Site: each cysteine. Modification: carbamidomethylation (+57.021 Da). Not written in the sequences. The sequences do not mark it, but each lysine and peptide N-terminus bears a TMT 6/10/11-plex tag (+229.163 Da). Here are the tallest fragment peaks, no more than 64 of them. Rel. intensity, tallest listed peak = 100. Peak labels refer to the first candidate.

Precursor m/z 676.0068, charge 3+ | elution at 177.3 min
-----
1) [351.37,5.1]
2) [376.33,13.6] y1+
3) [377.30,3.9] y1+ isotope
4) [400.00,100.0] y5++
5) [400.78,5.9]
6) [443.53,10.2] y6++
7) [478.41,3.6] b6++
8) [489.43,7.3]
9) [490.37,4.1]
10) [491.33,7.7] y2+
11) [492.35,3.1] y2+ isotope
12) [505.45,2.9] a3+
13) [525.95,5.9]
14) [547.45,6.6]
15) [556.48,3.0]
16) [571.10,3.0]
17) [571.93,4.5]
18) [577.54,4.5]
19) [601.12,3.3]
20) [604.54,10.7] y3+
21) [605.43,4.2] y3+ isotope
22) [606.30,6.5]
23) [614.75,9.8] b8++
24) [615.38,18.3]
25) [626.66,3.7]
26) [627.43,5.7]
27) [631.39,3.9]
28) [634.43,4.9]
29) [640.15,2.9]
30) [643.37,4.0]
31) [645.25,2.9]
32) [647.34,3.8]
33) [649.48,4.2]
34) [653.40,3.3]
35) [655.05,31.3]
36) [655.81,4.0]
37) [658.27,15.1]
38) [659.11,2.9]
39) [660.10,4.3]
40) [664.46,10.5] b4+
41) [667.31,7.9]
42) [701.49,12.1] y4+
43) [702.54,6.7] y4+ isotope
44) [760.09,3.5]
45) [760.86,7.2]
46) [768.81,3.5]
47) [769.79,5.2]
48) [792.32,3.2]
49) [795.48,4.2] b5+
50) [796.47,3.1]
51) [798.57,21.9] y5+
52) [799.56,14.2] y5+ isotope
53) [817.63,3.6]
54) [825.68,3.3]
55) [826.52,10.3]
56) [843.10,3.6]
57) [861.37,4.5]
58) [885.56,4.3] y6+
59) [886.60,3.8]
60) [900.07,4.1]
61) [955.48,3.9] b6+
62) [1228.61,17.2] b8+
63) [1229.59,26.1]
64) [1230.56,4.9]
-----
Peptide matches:
- VM[+15.9949]GMMCWSPPLDK (prob. 55%)
- VMGM[+15.9949]MCWSPPLDK (prob. 40%)
- VMGMM[+15.9949]CWSPPLDK (prob. 5%)
From protein: Glutaminase kidney isoform, mitochondrial (GLS, O94925)
Organism: Homo sapiens

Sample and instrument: The sample material stems from Homo sapiens. The sample: run type: fraction series; strain: Jurkat; material: cells; health: T-cell acute lymphoblastic leukemia cell line; time: 4 hours; tmt channels: vehicle (DMSO) x3, ALV1 1 µM, ALV2 1 µM; fraction: 19. The proteins had been digested by trypsin. Instrument: Orbitrap Fusion Lumos; fragmentation: CID. Fragment masses are of low resolution, good to about 0.5 m/z.